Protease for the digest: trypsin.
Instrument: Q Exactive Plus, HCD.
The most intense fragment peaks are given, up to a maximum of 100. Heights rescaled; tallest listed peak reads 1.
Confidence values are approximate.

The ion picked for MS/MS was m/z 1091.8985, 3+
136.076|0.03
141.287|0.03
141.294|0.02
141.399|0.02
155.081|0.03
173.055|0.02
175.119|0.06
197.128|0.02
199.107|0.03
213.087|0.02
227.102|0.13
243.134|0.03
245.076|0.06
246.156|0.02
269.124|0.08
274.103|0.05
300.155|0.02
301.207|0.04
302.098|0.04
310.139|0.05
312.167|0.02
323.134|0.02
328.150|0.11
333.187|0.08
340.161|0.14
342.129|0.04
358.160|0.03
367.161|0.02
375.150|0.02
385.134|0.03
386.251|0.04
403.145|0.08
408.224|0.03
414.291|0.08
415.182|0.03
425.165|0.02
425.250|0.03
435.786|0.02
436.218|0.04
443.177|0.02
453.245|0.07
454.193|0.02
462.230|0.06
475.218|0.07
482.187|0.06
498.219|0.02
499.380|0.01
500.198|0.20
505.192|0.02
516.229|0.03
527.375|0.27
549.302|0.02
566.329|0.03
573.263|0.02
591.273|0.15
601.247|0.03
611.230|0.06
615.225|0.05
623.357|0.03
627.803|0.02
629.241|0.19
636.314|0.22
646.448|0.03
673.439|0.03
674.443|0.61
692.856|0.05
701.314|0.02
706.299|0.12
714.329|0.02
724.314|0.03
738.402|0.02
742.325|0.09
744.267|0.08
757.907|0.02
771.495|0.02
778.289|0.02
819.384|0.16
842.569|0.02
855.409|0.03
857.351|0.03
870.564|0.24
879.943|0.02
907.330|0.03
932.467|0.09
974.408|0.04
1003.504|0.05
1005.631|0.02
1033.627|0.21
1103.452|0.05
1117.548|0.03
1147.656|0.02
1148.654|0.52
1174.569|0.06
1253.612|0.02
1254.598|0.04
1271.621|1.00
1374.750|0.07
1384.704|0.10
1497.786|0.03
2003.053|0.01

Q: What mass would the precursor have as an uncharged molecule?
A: Mass (neutral) 3272.674 Da, computed as (m/z − 1.00728) × 3.

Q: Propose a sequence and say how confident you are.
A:
1. (tmt)-ALLFPVYDPETGDELLPGNAIIDEESAR (99%)

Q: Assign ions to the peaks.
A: 175.12 (y1), 246.16 (y2), 333.19 (y3), 462.23 (y4), 591.27 (y5), 706.30 (y6), 819.38 (y7), 932.47 (y8), 1003.50 (y9), 1117.55 (y10), 1174.57 (y11), 1271.62 (y12), 636.31 (y12^2), 1384.70 (y13), 692.86 (y13^2), 1497.79 (y14), 301.21 (b1), 414.29 (b2), 527.38 (b3), 674.44 (b4), 771.50 (b5), 870.56 (b6), 1033.63 (b7), 1148.65 (b8), 1374.75 (b10), 2003.05 (b16), 573.26 (y5-H2O), 1253.61 (y12-H2O), 1254.60 (y12-NH3), 627.80 (y12-NH3^2), 499.38 (a3), 646.45 (a4), 842.57 (a6), 1005.63 (a7), 155.08 (int. PG), 173.06 (int. GD), 197.13 (int. PV), 199.11 (int. PE-CO), 213.09 (int. DP), 227.10 (int. PE), 243.13 (int. EL), 245.08 (int. DE), 269.12 (int. PGN), 274.10 (int. TGD), 302.10 (int. GDE), 310.14 (int. PET-H2O), 328.15 (int. PET), 340.16 (int. PGNA), 342.13 (int. DPE), 358.16 (int. DEL), 403.15 (int. ETGD), 415.18 (int. GDEL), 443.18 (int. DPET), 453.25 (int. PGNAI), 475.22 (int. PVYD), 500.20 (int. PETGD), 505.19 (int. YDPE), 566.33 (int. PGNAII), 629.24 (int. PETGDE), 701.31 (int. PVYDPE), 136.08 (immonium Y)

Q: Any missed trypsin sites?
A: Zero missed sites.